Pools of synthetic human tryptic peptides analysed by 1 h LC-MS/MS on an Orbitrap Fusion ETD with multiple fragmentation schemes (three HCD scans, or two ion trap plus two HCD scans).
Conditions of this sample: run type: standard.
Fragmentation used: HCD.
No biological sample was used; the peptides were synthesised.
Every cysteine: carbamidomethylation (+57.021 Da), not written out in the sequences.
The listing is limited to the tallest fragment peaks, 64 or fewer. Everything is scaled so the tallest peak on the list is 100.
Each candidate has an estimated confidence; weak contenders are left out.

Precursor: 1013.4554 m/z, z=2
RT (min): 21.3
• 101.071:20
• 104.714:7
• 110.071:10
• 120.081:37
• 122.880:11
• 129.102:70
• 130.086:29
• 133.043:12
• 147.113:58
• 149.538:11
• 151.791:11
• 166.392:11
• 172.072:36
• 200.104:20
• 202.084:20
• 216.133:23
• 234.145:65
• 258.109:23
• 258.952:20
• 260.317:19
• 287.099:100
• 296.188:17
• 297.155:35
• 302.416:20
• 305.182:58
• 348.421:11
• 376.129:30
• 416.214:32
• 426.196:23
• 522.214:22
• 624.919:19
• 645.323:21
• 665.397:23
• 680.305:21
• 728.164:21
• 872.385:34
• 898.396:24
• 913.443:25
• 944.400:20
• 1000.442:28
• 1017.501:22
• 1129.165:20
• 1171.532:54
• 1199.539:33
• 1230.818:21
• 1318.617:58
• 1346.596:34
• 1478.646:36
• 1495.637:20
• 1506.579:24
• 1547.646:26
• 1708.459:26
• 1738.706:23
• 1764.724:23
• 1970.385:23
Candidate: GNDLNSDRQQAFCSQASK (very strong, 99%)
Backbone bonds with an ion: 9 of 17
Observed mass: 2024.896 Da
Order not shown by the fragments: G1-N2, L4-R8, Q10-A11, C13-Q15
Matched peaks: 101.071 immonium Q | 120.081 immonium F | 129.102 y1-H2O | 130.086 y1-NH3 | 133.043 immonium C(cam) | 147.113 y1 | 172.072 b2 | 200.104 internal QA | 216.133 y2-H2O | 234.145 y2 | 287.099 b3 | 305.182 y3 | 376.129 internal CSQ | 416.214 y4-NH3 | 680.305 y6 | 872.385 b8 | 1000.442 b9 | 1199.539 b11 | 1318.617 a12 | 1346.596 b12